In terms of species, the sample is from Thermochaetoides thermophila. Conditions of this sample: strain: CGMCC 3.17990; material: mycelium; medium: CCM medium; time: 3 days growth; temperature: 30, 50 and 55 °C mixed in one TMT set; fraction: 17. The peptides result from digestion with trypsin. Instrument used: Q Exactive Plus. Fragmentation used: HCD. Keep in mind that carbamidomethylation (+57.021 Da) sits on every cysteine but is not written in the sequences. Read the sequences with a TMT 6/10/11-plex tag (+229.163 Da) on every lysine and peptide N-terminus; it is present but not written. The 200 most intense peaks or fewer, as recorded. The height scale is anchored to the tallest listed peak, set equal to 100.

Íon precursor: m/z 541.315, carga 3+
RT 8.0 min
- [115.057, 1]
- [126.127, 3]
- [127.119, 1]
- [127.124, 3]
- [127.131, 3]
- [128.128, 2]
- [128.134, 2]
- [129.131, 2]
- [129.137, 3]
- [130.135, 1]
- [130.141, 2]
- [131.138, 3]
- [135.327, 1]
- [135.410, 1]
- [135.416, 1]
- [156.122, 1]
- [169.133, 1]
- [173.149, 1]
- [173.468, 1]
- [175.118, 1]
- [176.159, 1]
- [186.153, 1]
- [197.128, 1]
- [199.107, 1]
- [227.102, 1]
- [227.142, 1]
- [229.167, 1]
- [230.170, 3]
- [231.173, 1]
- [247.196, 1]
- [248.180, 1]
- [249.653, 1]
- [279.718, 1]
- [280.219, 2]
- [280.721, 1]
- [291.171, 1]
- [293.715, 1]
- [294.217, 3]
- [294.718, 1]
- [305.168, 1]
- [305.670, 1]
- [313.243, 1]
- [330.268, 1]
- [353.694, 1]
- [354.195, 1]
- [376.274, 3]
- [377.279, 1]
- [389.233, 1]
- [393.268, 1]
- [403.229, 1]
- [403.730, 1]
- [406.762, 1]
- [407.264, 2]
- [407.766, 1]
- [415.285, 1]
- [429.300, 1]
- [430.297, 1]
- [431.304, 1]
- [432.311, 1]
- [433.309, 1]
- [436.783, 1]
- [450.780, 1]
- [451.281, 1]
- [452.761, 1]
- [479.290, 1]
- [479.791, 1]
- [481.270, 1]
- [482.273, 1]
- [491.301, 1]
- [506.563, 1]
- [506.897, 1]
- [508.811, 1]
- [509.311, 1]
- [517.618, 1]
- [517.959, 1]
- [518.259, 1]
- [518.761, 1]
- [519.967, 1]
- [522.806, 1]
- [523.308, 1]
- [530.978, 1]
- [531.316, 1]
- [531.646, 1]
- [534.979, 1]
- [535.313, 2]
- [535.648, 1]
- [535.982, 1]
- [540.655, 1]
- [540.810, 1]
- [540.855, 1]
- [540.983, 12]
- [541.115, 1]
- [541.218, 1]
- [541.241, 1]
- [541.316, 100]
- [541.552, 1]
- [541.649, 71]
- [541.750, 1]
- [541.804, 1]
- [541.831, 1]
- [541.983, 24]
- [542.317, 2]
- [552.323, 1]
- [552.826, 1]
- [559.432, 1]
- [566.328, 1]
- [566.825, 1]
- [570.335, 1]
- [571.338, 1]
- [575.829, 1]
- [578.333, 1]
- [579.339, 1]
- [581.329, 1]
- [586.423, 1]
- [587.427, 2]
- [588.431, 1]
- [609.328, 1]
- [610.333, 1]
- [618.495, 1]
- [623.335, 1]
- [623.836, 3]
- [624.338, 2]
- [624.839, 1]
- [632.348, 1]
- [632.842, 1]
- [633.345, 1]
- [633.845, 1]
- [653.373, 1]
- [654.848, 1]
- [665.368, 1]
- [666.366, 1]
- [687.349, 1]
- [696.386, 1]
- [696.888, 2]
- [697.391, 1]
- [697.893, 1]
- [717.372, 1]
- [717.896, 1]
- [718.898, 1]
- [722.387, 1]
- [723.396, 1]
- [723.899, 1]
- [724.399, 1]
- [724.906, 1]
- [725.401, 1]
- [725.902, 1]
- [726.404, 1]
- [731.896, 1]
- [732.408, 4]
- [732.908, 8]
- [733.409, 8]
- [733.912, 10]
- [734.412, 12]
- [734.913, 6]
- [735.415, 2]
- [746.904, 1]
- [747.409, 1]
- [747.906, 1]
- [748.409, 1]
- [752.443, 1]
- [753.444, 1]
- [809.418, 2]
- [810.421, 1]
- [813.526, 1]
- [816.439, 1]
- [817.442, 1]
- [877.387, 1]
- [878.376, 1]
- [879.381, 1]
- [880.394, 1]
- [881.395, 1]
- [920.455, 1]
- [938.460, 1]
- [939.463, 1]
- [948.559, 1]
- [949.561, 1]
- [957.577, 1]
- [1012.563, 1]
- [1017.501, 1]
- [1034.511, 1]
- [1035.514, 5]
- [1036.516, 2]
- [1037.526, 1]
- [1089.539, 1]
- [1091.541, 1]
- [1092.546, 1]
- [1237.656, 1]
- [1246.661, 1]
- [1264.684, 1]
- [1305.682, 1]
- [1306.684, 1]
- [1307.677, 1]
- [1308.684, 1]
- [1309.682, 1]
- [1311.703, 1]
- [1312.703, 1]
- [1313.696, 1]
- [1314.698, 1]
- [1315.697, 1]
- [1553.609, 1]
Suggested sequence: KPESGSSDK
Certainty: 0.99
Competing matches: none close
Modified residues: only the fixed ones
Formula: C61[13C]12H123N14[15N]3O23
Calculated mass: 1620.9291 Da
Matched intensity: 64%
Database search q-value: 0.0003
Taxon: Chaetomium thermophilum
Measured neutral mass: 1620.923 Da
Residues the ladder does not order: none
Peaks accounted for:
mz,ion
126.127,tag reporter
127.119,tag reporter
127.124,tag reporter
127.131,tag reporter
128.128,tag reporter
128.134,tag reporter
129.131,tag reporter
129.137,tag reporter
130.135,tag reporter
130.141,tag reporter
131.138,tag reporter
230.170,intact tag
231.173,intact tag iso1
294.217,b1²⁺
294.718,b1²⁺ iso1
376.274,y1
377.279,y1 iso1
407.264,b3²⁺
407.766,b3²⁺ iso1
450.780,b4²⁺
451.281,b4²⁺ iso1
479.290,b5²⁺
479.791,b5²⁺ iso1
491.301,y2
518.259,y8²⁺
518.761,y8²⁺ iso1
522.806,b6²⁺
523.308,b6²⁺ iso1
535.313,precursor-H2O³⁺
535.648,precursor-H2O³⁺ iso1
535.982,precursor-H2O³⁺ iso2
541.316,precursor³⁺
541.649,precursor³⁺ iso1
559.432,a1
566.328,b7²⁺
566.825,b7²⁺ iso1
578.333,y3
579.339,y3 iso1
587.427,b1
588.431,b1 iso1
623.836,b8²⁺
624.338,b8²⁺ iso1
624.839,b8²⁺ iso2
665.368,y4
666.366,y4 iso1
722.387,y5
723.396,y5 iso1
809.418,y6
810.421,y6 iso1
813.526,b3
920.455,y7-H2O
938.460,y7
939.463,y7 iso1
957.577,b5
1017.501,y8-H2O
1035.514,y8
1036.516,y8 iso1
1037.526,y8 iso2
1246.661,b8